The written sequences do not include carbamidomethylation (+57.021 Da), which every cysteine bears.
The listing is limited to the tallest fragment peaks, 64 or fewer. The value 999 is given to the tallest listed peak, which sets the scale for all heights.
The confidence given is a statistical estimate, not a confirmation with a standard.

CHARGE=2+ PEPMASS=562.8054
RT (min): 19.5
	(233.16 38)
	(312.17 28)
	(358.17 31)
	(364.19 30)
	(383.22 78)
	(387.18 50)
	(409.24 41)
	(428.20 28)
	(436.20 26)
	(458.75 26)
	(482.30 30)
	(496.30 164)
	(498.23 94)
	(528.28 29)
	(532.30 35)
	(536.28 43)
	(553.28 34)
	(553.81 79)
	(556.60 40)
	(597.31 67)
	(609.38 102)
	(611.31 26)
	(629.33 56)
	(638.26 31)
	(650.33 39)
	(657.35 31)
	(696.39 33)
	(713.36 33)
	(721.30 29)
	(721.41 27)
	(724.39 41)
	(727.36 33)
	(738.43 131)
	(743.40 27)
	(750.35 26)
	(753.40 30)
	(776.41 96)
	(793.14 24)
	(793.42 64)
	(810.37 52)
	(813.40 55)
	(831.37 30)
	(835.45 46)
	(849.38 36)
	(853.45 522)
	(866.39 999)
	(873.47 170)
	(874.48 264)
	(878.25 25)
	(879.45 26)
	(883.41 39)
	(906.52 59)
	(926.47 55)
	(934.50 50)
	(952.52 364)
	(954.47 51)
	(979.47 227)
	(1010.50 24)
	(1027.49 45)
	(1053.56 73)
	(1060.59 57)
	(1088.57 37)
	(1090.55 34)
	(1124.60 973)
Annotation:
383.22  y3
387.18  b4
496.30  y4
498.23  b5-18
553.81  prec-18^2
609.38  y5
611.31  b6-18
724.39  b7-18
738.43  y6
835.45  y7-18
853.45  y7
934.50  y8-18
952.52  y8
1053.56  y9
1124.60  prec
Best hit: ATVDQ(+0.98)LLAHR
Estimated probability: 0.99
Other possibilities: none
Modified residues: deamidation on Q5
Mass error: -2.1 ppm
Cleavages seen: 7 of 9
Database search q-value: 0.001
Observed mass: 1123.596 Da
Residues whose order the peaks leave open: A8-R10

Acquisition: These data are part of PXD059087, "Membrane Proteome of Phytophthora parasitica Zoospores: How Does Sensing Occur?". Origin (species): Phytophthora nicotianae. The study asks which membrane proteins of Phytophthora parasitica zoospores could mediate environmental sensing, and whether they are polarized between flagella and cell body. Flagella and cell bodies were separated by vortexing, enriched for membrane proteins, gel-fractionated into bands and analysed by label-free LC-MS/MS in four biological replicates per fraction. Sample conditions: material: zoospore flagella membrane fraction; time: zoospore stage; medium: V8 liquid medium, then 2% water agar for 7 days, zoospores released in water; extract: membrane-enriched (Mem-PER), SDS-PAGE gel band in-gel tryptic digest. The digestion used trypsin. MS instrument: timsTOF Pro.